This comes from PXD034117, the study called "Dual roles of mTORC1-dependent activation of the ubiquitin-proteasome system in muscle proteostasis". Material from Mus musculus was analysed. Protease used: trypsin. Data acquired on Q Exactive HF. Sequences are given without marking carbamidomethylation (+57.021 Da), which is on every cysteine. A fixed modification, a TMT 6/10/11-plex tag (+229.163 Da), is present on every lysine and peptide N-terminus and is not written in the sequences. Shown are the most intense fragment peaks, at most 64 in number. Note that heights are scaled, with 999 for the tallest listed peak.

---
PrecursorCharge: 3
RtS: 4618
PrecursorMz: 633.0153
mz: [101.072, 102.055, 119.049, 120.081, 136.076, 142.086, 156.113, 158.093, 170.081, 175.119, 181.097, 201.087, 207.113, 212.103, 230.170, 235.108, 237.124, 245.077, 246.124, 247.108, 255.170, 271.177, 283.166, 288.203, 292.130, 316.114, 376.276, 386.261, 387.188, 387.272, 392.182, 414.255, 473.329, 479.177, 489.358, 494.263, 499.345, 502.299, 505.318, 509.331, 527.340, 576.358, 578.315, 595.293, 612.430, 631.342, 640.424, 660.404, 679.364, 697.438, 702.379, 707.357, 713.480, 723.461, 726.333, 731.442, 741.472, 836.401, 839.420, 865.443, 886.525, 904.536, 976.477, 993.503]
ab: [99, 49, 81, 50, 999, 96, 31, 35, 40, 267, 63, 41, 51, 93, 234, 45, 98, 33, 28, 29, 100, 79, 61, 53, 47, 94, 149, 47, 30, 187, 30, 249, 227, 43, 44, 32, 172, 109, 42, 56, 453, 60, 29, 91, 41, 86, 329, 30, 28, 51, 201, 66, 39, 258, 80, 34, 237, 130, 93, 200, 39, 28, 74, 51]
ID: PSILTYQYAEDVIR
Match probability: 0.99
Theoretical neutral mass: 1896.0196 Da
Error: +2.4 ppm
Explained intensity: 71%
Bonds covered: 12 of 13
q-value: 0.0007
From protein: Haloacid dehalogenase-like hydrolase domain-containing 5 (Hdhd5, Q91WM2)
Protein positions: 279-292
Residues whose order the peaks leave open: P1-S2
Assignments: immonium Y 136.076 | b3 527.340 | b4 640.424 | y1 175.119 | b5-H2O 723.461 | b2 414.255 | b5 741.472 | whole tag 230.170 | y6 702.379 | y7 865.443 | y3 387.272 | a3 499.345 | y4 502.299 | immonium Q 101.072 | internal-AED 316.114 | y5 631.342 | y2-NH3 271.177 | y8-NH3 976.477 | b3-H2O 509.331 | y2 288.203 | y8 993.503 | internal-YA-CO 207.113 | immonium E 102.055 | a2 386.261 | internal-YQ 292.130 | internal-YA 235.108 | internal-YAED 479.177 | internal-AE 201.087 | a4 612.430 | a5 713.480 | b6-H2O 886.525 | y1-NH3 158.093 | internal-ED 245.077 | b6 904.536